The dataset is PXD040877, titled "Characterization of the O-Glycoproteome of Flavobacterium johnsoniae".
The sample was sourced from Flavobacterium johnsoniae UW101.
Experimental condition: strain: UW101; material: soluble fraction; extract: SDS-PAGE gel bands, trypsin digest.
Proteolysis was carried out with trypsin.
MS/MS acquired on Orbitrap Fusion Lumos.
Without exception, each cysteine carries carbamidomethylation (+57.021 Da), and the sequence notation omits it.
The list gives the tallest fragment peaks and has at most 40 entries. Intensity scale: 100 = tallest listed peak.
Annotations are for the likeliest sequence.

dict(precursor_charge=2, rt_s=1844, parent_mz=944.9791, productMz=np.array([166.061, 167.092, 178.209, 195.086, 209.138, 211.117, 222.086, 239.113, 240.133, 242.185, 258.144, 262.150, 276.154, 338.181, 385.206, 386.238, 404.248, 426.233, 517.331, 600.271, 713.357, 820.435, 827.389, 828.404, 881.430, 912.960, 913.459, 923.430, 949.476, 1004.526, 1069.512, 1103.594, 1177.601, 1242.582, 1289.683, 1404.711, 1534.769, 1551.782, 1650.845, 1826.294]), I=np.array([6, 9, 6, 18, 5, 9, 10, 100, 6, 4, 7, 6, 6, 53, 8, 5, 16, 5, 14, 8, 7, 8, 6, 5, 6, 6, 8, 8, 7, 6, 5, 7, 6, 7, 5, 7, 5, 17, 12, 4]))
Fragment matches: 276.15 is y2 +EK; 404.25 is y3 +K; 517.33 is y4 +I; 820.44 is y7 +TSD; 949.48 is y8 +E; 1289.68 is y11 +LNI; 1404.71 is y12 +D; 1551.78 is y13 +F; 1650.85 is y14 +V; 239.11 is b2 +TH; 338.18 is b3 +V; 600.27 is b5 +FD; 713.36 is b6 +L; 827.39 is b7 +N; 1069.51 is b9 +IE; 258.14 is y2-H2O; 386.24 is y3-H2O; 1534.77 is y13-NH3; 211.12 is a2; 242.19 is internal-IK
Peptide call: THVFDLNIETSDIKEK
Certainty: very strong, 99%
Modifications: none; Formula: C83H133N21O29; Calculated monoisotopic mass: 1887.9578 Da; Share of listed intensity explained: 68%; Bonds covered: 11 of 15; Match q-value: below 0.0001; Taxon: Flavobacterium johnsoniae; Precursor neutral mass: 1887.944 Da; Order taken from the database: T1-H2, T10-D12, E15-K16